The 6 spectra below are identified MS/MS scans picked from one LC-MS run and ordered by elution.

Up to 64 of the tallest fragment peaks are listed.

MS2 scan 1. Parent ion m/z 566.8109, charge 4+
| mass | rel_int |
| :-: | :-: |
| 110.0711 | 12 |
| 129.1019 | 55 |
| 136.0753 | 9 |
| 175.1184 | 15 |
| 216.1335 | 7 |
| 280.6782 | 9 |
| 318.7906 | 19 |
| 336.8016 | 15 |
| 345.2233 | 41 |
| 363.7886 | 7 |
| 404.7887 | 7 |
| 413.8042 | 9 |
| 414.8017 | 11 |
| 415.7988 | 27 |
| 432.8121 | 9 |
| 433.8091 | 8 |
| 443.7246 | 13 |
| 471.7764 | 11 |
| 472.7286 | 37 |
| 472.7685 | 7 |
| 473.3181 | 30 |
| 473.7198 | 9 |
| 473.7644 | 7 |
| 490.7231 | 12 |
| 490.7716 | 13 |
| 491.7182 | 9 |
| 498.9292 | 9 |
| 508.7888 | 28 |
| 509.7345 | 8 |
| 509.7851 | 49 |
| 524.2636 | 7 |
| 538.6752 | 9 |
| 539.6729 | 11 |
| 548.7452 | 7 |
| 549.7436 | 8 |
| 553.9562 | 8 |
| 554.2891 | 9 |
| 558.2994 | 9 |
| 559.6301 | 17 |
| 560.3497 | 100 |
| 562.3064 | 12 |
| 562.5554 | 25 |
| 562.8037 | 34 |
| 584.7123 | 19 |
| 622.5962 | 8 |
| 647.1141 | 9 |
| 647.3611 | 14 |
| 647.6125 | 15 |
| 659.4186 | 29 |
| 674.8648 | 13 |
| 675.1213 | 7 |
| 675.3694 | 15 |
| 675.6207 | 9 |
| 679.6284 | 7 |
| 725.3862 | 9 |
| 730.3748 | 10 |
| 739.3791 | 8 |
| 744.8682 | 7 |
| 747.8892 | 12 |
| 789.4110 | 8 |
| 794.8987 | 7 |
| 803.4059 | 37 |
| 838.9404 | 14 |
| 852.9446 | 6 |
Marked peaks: 175.1184 is y1, 345.2233 is y3, 473.3181 is y4, 560.3497 is y5, 280.6782 is y5²⁺, 659.4186 is y6, 739.3791 is b13²⁺, 803.4059 is b14²⁺, 852.9446 is b15²⁺, 730.3748 is b13-H2O²⁺, 794.8987 is b14-NH3²⁺, 562.3064 is p-H2O⁴⁺, 562.5554 is p-NH3⁴⁺, 136.0753 is imm Y, 562.8037 is p-NH3⁴⁺ 13C
Top candidate: GSNSNRYERLKATQVSKGIR (confidence 0.90)
Modifications: none
Precursor error: -0.0 ppm
Backbone bonds with an ion: 6 of 19
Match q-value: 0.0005

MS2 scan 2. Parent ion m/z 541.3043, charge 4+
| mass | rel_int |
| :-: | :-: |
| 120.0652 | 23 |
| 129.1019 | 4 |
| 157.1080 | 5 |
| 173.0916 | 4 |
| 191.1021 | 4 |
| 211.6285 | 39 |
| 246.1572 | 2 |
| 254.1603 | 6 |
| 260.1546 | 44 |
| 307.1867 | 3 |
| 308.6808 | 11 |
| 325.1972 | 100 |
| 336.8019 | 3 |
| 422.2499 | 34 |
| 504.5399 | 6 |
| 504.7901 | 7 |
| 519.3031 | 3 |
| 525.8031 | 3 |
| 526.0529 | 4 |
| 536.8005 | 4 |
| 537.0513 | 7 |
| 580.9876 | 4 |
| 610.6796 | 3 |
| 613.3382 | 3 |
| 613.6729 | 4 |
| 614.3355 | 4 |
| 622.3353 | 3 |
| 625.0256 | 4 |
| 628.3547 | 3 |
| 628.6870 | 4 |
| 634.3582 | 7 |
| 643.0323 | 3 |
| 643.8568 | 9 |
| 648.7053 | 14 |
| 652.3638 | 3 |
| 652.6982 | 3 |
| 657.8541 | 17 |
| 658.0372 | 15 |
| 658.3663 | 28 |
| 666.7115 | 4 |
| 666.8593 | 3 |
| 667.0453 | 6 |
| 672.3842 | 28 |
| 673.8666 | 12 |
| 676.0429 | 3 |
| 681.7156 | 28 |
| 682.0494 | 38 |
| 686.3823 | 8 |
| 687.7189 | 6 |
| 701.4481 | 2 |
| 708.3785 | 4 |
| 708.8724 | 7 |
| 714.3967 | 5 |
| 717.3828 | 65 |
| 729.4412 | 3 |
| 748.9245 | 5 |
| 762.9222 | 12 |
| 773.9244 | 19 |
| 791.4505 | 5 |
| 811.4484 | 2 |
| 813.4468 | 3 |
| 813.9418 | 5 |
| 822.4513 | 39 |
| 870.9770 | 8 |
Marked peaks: 120.0652 is y1, 191.1021 is y2, 673.8666 is y14²⁺, 717.3828 is y15²⁺, 773.9244 is y16²⁺, 822.4513 is y17²⁺, 870.9770 is y18²⁺, 580.9876 is y18³⁺, 613.3382 is y19³⁺, 254.1603 is b2, 325.1972 is b3, 422.2499 is b4, 211.6285 is b4²⁺, 519.3031 is b5, 260.1546 is b5²⁺, 308.6808 is b6²⁺, 729.4412 is b7, 610.6796 is b18³⁺, 634.3582 is b19³⁺, 658.0372 is b20³⁺, 681.7156 is b21³⁺, 173.0916 is y2-H2O, 708.3785 is y15-H2O²⁺, 708.8724 is y15-NH3²⁺, 813.4468 is y17-H2O²⁺, 813.9418 is y17-NH3²⁺, 307.1867 is b3-H2O, 701.4481 is a7, 536.8005 is p-H2O⁴⁺, 537.0513 is p-NH3⁴⁺, 613.6729 is y19³⁺ 13C, 658.3663 is b20³⁺ 13C, 682.0494 is b21³⁺ 13C
Top candidate: RPAPPPISGGGYRARPAKAAAT (confidence 0.99)
Modifications: none
Precursor error: +0.6 ppm
Backbone bonds with an ion: 11 of 21
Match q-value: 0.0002

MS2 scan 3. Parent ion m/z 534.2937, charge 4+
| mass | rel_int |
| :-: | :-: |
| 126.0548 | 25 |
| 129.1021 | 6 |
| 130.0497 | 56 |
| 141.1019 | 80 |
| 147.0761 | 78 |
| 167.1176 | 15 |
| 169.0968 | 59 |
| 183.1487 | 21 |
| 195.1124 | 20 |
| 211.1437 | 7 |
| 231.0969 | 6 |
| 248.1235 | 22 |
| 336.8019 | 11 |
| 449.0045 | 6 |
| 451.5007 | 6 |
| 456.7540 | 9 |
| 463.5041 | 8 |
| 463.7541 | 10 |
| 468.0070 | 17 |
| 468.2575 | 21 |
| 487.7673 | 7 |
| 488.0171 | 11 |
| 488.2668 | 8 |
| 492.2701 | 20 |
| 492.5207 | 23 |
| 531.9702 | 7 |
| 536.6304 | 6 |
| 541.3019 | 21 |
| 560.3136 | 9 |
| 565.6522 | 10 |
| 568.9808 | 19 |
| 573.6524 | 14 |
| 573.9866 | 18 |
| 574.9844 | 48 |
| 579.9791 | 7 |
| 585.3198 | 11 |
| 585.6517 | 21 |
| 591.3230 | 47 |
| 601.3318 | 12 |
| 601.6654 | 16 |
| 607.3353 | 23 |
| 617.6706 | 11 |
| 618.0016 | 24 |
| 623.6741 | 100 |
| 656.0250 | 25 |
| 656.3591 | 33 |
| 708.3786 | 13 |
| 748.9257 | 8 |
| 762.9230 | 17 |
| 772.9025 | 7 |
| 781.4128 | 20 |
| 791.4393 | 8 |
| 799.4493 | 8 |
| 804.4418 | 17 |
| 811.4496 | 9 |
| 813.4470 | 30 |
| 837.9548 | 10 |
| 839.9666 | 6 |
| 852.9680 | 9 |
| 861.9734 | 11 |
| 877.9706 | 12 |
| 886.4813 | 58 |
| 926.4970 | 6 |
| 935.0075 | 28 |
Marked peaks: 147.0761 is y1, 248.1235 is y2, 781.4128 is y16²⁺, 837.9548 is y17²⁺, 886.4813 is y18²⁺, 591.3230 is y18³⁺, 935.0075 is y19²⁺, 623.6741 is y19³⁺, 468.0070 is y19⁴⁺, 656.0250 is y20³⁺, 169.0968 is b2, 492.2701 is b15³⁺, 130.0497 is y1-NH3, 231.0969 is y2-NH3, 772.9025 is y16-NH3²⁺, 877.9706 is y18-NH3²⁺, 926.4970 is y19-NH3²⁺, 141.1019 is a2, 167.1176 is int PP-CO, 183.1487 is int PI-CO, 195.1124 is int PP, 211.1437 is int PI, 468.2575 is y19⁴⁺ 13C, 656.3591 is y20³⁺ 13C
Top candidate: PAPPPISGGGYRARPAKAAATQ (confidence 0.90)
Modifications: none
Precursor error: +0.6 ppm
Backbone bonds with an ion: 8 of 21
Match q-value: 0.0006

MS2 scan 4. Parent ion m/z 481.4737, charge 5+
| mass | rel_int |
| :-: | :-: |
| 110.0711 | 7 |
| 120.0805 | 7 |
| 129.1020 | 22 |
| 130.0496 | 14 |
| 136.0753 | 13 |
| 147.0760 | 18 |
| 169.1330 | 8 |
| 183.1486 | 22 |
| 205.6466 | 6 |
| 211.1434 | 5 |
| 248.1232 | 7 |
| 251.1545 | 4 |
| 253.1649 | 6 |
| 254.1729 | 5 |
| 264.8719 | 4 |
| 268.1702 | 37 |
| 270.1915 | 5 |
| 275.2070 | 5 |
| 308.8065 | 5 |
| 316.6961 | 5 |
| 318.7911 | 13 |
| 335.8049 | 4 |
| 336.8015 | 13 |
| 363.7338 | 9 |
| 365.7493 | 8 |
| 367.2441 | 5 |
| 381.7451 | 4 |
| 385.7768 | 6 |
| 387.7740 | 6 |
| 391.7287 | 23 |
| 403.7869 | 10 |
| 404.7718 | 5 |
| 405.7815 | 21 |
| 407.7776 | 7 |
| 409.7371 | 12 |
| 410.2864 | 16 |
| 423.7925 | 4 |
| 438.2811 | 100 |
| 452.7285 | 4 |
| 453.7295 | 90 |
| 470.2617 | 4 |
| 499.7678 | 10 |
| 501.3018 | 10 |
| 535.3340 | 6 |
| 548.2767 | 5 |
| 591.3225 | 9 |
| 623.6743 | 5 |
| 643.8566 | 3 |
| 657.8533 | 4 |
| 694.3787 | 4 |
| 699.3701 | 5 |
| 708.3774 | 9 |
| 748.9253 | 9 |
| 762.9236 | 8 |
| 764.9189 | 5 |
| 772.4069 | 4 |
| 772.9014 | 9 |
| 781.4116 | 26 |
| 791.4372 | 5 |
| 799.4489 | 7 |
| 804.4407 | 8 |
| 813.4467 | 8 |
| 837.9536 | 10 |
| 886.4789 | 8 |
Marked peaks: 147.0760 is y1, 248.1232 is y2, 781.4116 is y16²⁺, 837.9536 is y17²⁺, 886.4789 is y18²⁺, 591.3225 is y18³⁺, 623.6743 is y19³⁺, 270.1915 is b2, 367.2441 is b3, 438.2811 is b4, 535.3340 is b5, 268.1702 is b5²⁺, 316.6961 is b6²⁺, 130.0496 is y1-NH3, 772.4069 is y16-H2O²⁺, 772.9014 is y16-NH3²⁺, 253.1649 is b2-NH3, 410.2864 is a4, 136.0753 is imm Y
Top candidate: LRPAPPPISGGGYRARPAKAAATQ (confidence 0.90)
Modifications: none
Precursor error: +1.1 ppm
Backbone bonds with an ion: 9 of 23
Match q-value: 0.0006

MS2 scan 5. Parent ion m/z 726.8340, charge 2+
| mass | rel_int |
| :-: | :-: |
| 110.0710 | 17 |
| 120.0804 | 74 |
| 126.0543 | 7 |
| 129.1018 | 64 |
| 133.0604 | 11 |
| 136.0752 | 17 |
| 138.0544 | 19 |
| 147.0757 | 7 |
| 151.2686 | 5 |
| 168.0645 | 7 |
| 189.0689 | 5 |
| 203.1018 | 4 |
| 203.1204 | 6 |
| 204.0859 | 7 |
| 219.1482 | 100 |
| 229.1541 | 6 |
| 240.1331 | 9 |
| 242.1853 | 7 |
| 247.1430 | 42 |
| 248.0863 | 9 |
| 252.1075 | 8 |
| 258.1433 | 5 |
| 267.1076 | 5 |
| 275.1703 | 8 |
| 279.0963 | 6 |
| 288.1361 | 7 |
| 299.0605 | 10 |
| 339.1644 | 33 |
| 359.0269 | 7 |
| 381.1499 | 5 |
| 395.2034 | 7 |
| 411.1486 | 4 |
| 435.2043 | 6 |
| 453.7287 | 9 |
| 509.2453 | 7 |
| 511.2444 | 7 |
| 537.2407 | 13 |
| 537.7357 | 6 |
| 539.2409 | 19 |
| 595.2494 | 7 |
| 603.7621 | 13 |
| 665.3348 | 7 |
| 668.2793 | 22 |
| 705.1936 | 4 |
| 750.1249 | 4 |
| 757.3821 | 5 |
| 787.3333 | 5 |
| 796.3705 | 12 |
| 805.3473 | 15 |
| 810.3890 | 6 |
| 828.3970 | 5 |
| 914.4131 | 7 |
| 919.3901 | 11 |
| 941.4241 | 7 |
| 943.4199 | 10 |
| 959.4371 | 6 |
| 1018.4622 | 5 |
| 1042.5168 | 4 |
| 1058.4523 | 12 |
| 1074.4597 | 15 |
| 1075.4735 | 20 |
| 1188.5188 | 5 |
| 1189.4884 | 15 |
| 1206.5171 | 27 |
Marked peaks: 133.0604 is y1, 248.0863 is y2, 411.1486 is y3, 539.2409 is y4, 668.2793 is y5, 805.3473 is y6, 919.3901 is y7, 1018.4622 is y8, 1075.4735 is y9, 1206.5171 is y10, 603.7621 is y10²⁺, 247.1430 is b2, 435.2043 is b4, 914.4131 is b8, 1042.5168 is b9, 787.3333 is y6-H2O, 1058.4523 is y9-NH3, 1188.5188 is y10-H2O, 1189.4884 is y10-NH3, 595.2494 is y10-NH3²⁺, 219.1482 is a2, 189.0689 is int MG, 240.1331 is int EK-H2O, 252.1075 is int NH, 258.1433 is int EK, 267.1076 is int HE, 279.0963 is int YD, 288.1361 is int VMG, 381.1499 is int NHE, 395.2034 is int HEK, 509.2453 is int NHEK, 110.0710 is imm H, 120.0804 is imm F, 136.0752 is imm Y
Top candidate: FVMGVNHEKYDN (confidence 0.99)
Modifications: none
Precursor error: +2.1 ppm
Backbone bonds with an ion: 10 of 11
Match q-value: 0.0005

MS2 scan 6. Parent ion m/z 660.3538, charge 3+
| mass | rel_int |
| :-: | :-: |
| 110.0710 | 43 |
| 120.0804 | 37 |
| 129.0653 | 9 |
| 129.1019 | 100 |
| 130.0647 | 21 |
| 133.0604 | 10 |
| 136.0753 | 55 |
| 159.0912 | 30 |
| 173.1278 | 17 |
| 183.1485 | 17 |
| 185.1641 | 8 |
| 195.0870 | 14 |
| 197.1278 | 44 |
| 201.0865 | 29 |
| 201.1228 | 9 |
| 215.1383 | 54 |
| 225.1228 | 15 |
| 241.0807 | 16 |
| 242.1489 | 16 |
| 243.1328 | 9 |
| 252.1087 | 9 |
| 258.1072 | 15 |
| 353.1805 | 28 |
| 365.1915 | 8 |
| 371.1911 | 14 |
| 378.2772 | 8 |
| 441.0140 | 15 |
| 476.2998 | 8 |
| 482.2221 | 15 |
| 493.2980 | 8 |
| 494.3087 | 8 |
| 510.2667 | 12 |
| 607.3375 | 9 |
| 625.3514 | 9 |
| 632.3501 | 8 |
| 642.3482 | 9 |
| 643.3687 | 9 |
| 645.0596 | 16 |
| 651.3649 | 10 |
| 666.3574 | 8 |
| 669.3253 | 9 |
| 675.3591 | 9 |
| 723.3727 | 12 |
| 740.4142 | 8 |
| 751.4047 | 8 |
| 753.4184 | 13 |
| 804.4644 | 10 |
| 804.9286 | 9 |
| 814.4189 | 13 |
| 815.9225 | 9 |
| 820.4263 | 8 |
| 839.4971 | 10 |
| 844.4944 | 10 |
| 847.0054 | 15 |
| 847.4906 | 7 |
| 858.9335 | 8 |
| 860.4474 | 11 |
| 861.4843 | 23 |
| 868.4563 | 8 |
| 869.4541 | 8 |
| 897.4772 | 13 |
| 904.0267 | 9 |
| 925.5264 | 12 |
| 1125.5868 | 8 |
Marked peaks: 669.3253 is y6, 868.4563 is y8, 1125.5868 is y10, 740.4142 is y13²⁺, 804.9286 is y14²⁺, 243.1328 is b2, 371.1911 is b3, 201.0865 is y2-H2O, 675.3591 is y12-NH3²⁺, 860.4474 is y15-NH3²⁺, 225.1228 is b2-H2O, 353.1805 is b3-H2O, 482.2221 is b4-H2O, 723.3727 is b6-H2O, 215.1383 is a2, 110.0710 is imm H, 869.4541 is y8 13C
Top candidate: ELQEIQLKEAKHIAEEA (confidence 0.90)
Modifications: none
Precursor error: +1.2 ppm
Backbone bonds with an ion: 6 of 16
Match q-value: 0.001

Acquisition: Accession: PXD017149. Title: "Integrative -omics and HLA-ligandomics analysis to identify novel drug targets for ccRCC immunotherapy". The material is from Homo sapiens. Sample details: material: tumor tissue; clinical group: clear cell renal cell carcinoma; extract: HLA class II peptides (Tü39 and L243 immunoprecipitation). The analysis was done without digesting the sample with a protease. Run on LTQ Orbitrap, fragmented with HCD.